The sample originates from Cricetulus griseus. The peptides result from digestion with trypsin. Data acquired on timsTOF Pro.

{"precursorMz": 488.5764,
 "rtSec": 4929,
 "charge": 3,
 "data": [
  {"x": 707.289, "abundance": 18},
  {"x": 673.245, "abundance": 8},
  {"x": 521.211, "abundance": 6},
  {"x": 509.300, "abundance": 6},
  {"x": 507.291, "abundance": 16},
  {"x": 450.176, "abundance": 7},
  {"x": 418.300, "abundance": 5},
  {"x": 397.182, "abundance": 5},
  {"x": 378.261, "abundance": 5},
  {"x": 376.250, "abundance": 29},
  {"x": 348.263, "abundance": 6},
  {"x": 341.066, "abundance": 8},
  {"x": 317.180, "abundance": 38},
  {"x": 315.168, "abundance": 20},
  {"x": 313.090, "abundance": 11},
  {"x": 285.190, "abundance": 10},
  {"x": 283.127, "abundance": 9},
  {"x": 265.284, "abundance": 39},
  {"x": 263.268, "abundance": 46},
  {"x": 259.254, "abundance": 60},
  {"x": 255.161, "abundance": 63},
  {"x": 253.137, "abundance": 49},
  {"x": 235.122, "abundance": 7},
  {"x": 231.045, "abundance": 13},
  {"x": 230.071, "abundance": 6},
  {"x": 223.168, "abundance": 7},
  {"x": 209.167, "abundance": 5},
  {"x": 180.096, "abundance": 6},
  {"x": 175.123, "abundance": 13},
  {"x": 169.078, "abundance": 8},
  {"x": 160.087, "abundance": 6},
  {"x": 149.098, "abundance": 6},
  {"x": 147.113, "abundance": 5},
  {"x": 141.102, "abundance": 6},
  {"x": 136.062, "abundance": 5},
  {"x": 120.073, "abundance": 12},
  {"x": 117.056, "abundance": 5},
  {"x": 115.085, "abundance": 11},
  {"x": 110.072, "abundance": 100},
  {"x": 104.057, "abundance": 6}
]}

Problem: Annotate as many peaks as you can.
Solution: imm. H 110.072 | b1 376.250 | y3 450.176 | b2 507.291 | y4 521.211 | y5 707.289

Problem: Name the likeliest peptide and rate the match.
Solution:
* (tmtpro)-AMLHWAC(cam)DR, near certain

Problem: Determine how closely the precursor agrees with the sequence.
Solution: With a calculated m/z of 488.5784, the error comes to -4.1 ppm.